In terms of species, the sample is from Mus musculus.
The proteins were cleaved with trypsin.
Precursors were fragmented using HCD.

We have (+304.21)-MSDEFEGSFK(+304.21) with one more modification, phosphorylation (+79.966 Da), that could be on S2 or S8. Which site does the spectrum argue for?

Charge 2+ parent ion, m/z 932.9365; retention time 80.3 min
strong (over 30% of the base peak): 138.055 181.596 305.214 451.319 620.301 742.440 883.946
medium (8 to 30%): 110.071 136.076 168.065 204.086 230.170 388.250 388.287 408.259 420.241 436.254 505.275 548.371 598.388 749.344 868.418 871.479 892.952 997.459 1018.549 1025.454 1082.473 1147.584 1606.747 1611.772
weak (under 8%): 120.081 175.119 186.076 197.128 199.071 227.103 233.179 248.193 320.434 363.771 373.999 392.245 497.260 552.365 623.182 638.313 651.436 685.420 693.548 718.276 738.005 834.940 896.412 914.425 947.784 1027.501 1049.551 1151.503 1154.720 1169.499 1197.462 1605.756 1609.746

Compatible with y4 at 742.440, y6 at 1018.549 and y7 at 1147.584: S2. Not compatible: S8. Assigned site S2: (+304.21)-MS(+79.97)DEFEGSFK(+304.21).

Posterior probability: 99%
Fragment annotation: 120.081 = imm(F), 305.214 = cleaved tag, 408.259 = a1, 436.254 = b1, 451.319 = y1, 505.275 = b2-H3PO4, 598.388 = y2, 620.301 = b3-H3PO4, 685.420 = y3, 718.276 = b3, 742.440 = y4, 749.344 = b4-H3PO4, 871.479 = y5, 883.946 = precursor-H3PO4²⁺, 896.412 = b5-H3PO4, 1018.549 = y6, 1025.454 = b6-H3PO4, 1082.473 = b7-H3PO4, 1147.584 = y7, 1169.499 = b8-H3PO4